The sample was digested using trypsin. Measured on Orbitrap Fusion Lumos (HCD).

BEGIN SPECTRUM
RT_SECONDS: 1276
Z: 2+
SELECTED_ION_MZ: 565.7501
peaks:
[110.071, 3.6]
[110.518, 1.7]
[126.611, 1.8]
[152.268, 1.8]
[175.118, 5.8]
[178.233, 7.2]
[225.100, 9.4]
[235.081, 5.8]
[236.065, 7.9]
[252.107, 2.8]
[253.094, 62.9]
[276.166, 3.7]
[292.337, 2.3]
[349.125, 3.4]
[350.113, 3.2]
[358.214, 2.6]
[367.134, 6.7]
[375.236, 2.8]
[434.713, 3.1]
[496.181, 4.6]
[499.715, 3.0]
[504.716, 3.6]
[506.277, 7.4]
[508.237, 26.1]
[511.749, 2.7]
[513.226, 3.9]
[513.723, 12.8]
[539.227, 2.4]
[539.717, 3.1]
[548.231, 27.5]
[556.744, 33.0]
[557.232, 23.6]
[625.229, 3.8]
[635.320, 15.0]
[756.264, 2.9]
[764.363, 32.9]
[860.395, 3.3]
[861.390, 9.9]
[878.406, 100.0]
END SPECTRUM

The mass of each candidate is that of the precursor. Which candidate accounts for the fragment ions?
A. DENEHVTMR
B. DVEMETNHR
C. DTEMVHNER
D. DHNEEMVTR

D, which is DHNEEMVTR. Matching the b and y ions to the spectrum gives 4 for A, 2 for B, 2 for C and 13 for D.

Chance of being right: 99%
Labelled peaks:
| m/z | ion |
|---|---|
| 110.071 | immonium H |
| 175.118 | y1 |
| 225.100 | a2 |
| 235.081 | b2-H2O |
| 252.107 | internal HN |
| 253.094 | b2 |
| 276.166 | y2 |
| 349.125 | b3-H2O |
| 350.113 | b3-NH3 |
| 367.134 | b3 |
| 375.236 | y3 |
| 496.181 | b4 |
| 506.277 | y4 |
| 508.237 | y8 2+ |
| 556.744 | prec-H2O 2+ |
| 557.232 | prec-NH3 2+ |
| 625.229 | b5 |
| 635.320 | y5 |
| 756.264 | b6 |
| 764.363 | y6 |
| 860.395 | y7-H2O |
| 878.406 | y7 |